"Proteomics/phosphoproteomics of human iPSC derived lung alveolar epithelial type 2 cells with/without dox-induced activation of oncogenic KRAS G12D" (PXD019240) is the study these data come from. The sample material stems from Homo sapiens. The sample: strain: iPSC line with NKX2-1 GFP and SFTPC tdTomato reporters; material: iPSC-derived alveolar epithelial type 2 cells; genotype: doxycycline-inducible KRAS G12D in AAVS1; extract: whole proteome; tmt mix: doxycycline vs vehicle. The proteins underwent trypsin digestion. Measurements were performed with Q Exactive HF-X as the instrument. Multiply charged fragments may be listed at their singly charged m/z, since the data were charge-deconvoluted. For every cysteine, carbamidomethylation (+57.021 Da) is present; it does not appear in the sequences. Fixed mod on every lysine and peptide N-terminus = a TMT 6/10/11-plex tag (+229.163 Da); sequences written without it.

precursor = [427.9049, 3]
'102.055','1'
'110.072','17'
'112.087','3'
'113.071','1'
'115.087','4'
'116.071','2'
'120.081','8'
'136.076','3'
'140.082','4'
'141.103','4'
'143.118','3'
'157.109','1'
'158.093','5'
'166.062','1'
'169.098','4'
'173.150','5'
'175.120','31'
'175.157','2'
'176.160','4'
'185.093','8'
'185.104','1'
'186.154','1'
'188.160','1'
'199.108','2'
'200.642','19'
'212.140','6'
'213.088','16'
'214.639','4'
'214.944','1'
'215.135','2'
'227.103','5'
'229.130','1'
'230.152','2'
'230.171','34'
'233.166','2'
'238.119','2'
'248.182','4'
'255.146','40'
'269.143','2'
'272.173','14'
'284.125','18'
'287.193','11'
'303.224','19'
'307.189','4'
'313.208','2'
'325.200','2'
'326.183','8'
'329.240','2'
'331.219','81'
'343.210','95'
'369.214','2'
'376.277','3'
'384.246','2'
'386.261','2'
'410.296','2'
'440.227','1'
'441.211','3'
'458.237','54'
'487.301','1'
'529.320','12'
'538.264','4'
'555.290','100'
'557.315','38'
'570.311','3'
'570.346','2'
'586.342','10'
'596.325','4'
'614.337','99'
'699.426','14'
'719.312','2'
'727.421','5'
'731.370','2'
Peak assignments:
- 175.120: y1+
- 272.173: y2+
- 343.210: y3+
- 458.237: y4+
- 555.290: y5+
- 331.219: b1+
- 557.315: b3+
- 614.337: b4+
- 727.421: b5+
- 157.109: y1-H2O+
- 158.093: y1-NH3+
- 255.146: y2-NH3+
- 325.200: y3-H2O+
- 326.183: y3-NH3+
- 440.227: y4-H2O+
- 441.211: y4-NH3+
- 538.264: y5-NH3+
- 269.143: y5-H2O++
- 596.325: b4-H2O+
- 303.224: a1+
- 529.320: a3+
- 586.342: a4+
- 699.426: a5+
- 141.103: int. AP-CO
- 169.098: int. AP
- 185.093: int. PD-CO
- 199.108: int. PE-CO
- 213.088: int. PD
- 227.103: int. PE
- 284.125: int. PEG
- 102.055: imm E
- 112.087: imm R-NH3
- 230.171: cleaved tag
First choice: TPEGLPDAPR - 99%
Modifications: only the fixed ones
Calculated monoisotopic mass: 1280.6928 Da
Precursor error: +0.1 ppm
Explained intensity: 84%
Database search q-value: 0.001
Precursor neutral mass: 1280.693 Da